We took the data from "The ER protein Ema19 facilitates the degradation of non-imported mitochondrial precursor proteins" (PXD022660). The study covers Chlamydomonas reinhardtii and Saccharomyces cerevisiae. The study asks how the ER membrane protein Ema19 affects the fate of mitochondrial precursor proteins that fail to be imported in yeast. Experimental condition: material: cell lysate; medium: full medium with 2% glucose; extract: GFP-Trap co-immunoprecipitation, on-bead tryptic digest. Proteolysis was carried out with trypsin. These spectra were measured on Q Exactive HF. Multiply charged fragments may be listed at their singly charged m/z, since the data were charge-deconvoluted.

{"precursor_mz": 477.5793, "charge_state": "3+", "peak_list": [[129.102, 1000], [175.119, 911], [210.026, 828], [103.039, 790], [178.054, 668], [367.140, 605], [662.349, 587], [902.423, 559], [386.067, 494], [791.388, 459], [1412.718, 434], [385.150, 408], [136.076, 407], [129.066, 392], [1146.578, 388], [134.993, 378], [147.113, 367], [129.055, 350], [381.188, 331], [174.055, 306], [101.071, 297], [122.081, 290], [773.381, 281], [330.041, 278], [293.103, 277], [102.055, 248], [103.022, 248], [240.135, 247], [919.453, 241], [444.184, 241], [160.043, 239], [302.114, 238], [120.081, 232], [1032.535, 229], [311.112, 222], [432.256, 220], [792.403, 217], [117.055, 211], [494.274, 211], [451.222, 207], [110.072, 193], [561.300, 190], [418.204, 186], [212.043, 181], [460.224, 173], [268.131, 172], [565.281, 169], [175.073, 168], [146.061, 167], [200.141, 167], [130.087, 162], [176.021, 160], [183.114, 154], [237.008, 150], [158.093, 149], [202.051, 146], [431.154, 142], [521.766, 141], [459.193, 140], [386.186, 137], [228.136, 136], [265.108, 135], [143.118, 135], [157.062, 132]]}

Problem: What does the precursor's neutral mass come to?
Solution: First m/z − 1.00728, then × 3: 1429.716 Da.

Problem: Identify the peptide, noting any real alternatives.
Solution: QGVNLQETEKER
Match probability: 0.99
Not ruled out: none in contention

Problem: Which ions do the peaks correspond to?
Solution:
| m/z | ion |
|---|---|
| 175.119 | y1 |
| 432.256 | y3 |
| 561.300 | y4 |
| 662.349 | y5 |
| 791.388 | y6 |
| 919.453 | y7 |
| 460.224 | y7(2+) |
| 1032.535 | y8 |
| 1146.578 | y9 |
| 773.381 | y6-18 |
| 902.423 | y7-17 |
| 451.222 | y7-18(2+) |
| 565.281 | y9-17(2+) |
| 268.131 | b3-17 |
| 381.188 | b4-18 |
| 494.274 | b5-18 |
| 101.071 | a1 |
| 158.093 | a2 |
| 102.055 | immonium E |